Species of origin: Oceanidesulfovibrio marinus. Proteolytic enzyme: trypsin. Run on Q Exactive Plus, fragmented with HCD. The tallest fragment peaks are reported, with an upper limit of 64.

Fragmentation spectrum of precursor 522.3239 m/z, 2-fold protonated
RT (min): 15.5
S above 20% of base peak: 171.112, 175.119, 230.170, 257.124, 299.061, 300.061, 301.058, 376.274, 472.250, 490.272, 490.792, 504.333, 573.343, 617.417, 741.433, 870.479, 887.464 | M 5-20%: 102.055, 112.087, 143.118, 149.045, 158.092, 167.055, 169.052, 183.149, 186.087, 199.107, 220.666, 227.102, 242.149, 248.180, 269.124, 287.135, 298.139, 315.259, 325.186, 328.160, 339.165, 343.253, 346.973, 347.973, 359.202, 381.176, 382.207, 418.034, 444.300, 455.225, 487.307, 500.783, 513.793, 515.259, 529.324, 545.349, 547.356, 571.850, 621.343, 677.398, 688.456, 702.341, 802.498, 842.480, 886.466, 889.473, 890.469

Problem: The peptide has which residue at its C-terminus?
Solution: The residue is lysine (K).

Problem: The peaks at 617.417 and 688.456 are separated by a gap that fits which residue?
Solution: Observed 71.039, residue mass 71.037, matched to alanine (A).

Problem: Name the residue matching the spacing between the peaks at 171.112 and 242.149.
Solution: For a gap of 71.037, the match is alanine (A), with residue mass 71.037.

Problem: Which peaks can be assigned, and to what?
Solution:
ion	m/z
y1+	376.274
y2+	504.333
y3+	617.417
y4+	688.456
y5+	802.498
b2+	171.112
b3+	242.149
y2-NH3+	487.307
b4-NH3+	339.165
a2+	143.118
tag ion	230.170

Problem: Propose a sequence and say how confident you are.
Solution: VAANALQK[TMT6plex] - 99%